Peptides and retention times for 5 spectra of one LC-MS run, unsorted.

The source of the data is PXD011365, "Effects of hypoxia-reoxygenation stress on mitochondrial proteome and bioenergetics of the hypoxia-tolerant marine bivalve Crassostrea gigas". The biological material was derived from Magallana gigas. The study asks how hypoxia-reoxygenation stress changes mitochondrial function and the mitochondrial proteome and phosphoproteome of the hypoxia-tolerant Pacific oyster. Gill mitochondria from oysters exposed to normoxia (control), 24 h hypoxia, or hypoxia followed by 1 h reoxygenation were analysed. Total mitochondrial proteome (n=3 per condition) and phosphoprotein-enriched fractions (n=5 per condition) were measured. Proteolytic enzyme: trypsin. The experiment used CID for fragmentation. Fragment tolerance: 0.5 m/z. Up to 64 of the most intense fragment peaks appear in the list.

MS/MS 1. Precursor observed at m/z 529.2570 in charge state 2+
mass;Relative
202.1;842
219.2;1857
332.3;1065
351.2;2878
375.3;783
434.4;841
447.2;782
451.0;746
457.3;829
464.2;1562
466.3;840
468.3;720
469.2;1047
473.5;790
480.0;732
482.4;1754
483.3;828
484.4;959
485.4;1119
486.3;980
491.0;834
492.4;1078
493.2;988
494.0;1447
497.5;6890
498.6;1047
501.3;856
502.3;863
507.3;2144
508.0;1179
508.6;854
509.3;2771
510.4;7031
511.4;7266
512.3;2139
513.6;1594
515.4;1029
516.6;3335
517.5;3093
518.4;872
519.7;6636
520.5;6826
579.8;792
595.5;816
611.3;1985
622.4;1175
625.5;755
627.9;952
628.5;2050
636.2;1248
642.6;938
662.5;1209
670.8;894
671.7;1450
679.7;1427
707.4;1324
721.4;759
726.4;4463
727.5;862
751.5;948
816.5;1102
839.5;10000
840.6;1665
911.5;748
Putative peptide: AM[Oxidation]LDFIGM[Oxidation]K, probability 99%
Ions assigned:
* 219.2 = b2
* 332.3 = b3
* 351.2 = y3
* 464.2 = y4
* 494.0 = y8^2+
* 520.5 = p-18^2+
* 611.3 = y5
* 707.4 = b6
* 726.4 = y6
* 727.5 = y6 isotope
* 839.5 = y7
* 840.6 = y7 isotope
* 911.5 = b8
Eluted at 46.3 min

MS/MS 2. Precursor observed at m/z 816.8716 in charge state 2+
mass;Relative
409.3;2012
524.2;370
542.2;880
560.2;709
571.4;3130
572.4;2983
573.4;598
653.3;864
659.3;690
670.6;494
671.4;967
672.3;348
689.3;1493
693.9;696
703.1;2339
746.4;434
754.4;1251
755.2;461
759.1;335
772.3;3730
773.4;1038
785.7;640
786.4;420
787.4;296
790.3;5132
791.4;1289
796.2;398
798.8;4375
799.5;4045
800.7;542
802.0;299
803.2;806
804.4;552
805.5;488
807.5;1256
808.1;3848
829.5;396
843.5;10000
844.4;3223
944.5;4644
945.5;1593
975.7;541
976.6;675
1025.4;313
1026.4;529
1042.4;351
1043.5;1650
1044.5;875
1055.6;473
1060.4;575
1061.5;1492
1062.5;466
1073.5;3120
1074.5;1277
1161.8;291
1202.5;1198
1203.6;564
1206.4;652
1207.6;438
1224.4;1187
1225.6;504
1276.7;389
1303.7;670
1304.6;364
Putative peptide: DLTTEETPSSYSFR, probability 99%
Ions assigned:
* 409.3 = y3
* 542.2 = b5-18
* 560.2 = b5
* 659.3 = y5
* 671.4 = b6-18
* 672.3 = b6-18 isotope
* 689.3 = b6
* 703.1 = y12^2+
* 746.4 = y6
* 772.3 = b7-18
* 773.4 = b7-18 isotope
* 790.3 = b7
* 791.4 = b7 isotope
* 808.1 = p-18^2+
* 843.5 = y7
* 844.4 = y7 isotope
* 944.5 = y8
* 945.5 = y8 isotope
* 1043.5 = b10-18
* 1044.5 = b10-18 isotope
* 1055.6 = y9-18
* 1061.5 = b10
* 1062.5 = b10 isotope
* 1073.5 = y9
* 1074.5 = y9 isotope
* 1202.5 = y10
* 1203.6 = y10 isotope
* 1206.4 = b11-18
* 1224.4 = b11
* 1303.7 = y11
* 1304.6 = y11 isotope
Eluted at 51.0 min

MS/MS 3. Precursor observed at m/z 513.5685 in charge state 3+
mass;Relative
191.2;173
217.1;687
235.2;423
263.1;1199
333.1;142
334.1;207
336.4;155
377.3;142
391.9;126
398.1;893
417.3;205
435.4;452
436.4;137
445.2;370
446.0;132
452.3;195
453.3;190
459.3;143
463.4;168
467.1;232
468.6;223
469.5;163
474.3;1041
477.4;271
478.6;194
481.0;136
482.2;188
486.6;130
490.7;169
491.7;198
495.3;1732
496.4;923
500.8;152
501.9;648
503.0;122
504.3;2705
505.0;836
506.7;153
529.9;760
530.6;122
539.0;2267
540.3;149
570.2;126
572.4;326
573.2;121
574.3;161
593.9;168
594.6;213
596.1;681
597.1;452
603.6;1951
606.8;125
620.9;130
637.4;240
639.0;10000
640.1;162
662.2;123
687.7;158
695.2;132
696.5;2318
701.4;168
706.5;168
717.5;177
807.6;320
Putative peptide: FDAEEFEVHPYR, probability 99%
Ions assigned:
* 235.2 = a2
* 263.1 = b2
* 334.1 = b3
* 417.3 = y3-18
* 435.4 = y3
* 436.4 = y3 isotope
* 445.2 = b4-18
* 446.0 = b4-18 isotope
* 474.3 = y7^2+
* 529.9 = y8-18^2+
* 539.0 = y8^2+
* 572.4 = y4
* 573.2 = y4 isotope
* 603.6 = y9^2+
* 639.0 = y10^2+
* 696.5 = y11^2+
Eluted at 54.6 min

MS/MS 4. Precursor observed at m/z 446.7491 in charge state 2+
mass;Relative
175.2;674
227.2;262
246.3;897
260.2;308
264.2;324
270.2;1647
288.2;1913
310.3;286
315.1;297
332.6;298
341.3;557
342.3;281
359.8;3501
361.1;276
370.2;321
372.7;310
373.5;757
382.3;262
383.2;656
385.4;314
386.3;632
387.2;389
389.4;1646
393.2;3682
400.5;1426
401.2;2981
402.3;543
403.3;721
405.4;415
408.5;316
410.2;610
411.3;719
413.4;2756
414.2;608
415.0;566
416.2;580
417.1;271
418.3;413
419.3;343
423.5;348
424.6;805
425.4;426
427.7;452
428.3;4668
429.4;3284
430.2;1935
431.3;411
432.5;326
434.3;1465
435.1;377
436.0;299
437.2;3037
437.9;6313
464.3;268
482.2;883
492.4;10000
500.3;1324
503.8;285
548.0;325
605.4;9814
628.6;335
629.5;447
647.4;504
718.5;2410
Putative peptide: SSILVM[Oxidation]AR, probability 99%
Ions assigned:
* 246.3 = y2
* 260.2 = a3
* 270.2 = b3-18
* 288.2 = b3
* 359.8 = y6^2+
* 393.2 = y3
* 401.2 = b4
* 402.3 = b4 isotope
* 437.9 = p-18^2+
* 492.4 = y4
* 500.3 = b5
* 605.4 = y5
* 629.5 = b6-18
* 647.4 = b6
* 718.5 = y6 or b7
Eluted at 27.8 min

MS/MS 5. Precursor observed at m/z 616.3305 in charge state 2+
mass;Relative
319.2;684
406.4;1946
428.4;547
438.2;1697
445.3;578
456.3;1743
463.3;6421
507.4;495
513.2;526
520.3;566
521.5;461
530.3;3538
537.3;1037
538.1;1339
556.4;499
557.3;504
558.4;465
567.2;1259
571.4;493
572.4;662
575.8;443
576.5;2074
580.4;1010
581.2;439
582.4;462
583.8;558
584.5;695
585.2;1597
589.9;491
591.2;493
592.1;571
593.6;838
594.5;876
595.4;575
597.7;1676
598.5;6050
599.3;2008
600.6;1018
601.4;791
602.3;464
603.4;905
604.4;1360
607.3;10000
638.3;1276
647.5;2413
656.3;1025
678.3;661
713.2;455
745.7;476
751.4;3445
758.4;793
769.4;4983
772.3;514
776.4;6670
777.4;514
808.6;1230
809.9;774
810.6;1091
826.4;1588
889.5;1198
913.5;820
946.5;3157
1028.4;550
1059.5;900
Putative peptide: ATLGIEALGSDGK, probability 99%
Ions assigned:
* 319.2 = y3
* 406.4 = y4
* 428.4 = a5
* 438.2 = b5-18
* 456.3 = b5
* 463.3 = y5
* 530.3 = y11^2+
* 576.5 = y6
* 585.2 = b6
* 607.3 = p-18^2+
* 638.3 = b7-18
* 647.5 = y7
* 656.3 = b7
* 751.4 = b8-18
* 758.4 = y8-18
* 769.4 = b8
* 776.4 = y8
* 777.4 = y8 isotope
* 808.6 = b9-18
* 826.4 = b9
* 889.5 = y9
* 913.5 = b10
* 946.5 = y10
* 1059.5 = y11
Eluted at 49.9 min